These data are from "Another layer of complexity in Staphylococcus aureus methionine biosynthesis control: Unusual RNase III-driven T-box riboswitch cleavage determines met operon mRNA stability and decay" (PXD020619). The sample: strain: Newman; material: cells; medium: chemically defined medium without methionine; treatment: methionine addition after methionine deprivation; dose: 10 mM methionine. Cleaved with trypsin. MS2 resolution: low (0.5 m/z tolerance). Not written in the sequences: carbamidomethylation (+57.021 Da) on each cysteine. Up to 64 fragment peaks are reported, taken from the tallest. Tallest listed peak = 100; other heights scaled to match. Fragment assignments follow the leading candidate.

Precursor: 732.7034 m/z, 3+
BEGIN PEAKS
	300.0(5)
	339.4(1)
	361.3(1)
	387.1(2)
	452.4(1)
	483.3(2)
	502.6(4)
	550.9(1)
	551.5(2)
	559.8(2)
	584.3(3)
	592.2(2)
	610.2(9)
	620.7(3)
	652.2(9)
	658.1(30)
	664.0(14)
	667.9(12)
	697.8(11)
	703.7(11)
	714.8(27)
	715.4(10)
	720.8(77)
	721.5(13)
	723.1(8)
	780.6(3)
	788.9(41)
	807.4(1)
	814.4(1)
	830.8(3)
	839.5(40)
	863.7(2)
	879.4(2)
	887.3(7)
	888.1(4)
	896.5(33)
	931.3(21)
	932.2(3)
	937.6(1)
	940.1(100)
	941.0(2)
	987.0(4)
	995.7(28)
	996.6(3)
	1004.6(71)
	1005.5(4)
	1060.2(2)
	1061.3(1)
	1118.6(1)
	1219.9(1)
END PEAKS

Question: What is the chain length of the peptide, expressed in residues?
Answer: It has 20 residues.

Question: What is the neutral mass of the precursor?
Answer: The expression (m/z − 1.00728) × 3 evaluates to 2195.088 Da.

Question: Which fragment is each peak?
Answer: {"y(5)": 551.5, "y(11)^2+": 610.2, "y(12)^2+ +D": 667.9, "y(14)^2+ +NQ": 788.9, "y(15)^2+ +T": 839.5, "y(16)^2+ +N": 896.5, "y(17)^2+ +S": 940.1, "y(19)^3+ +TE": 703.7, "b(13)^2+": 697.8, "y(13)-H2O^2+": 723.1, "y(17)-H2O^2+": 931.3, "y(18)-H2O^2+": 995.7, "y(18)-H2O^3+": 664.0, "b(3)-H2O": 300.0, "y(9) or y(18)^2+": 1004.6}

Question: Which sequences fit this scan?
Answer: STESNTNQDTNTTK(+8)DVIALK(+8) (prob. 99%)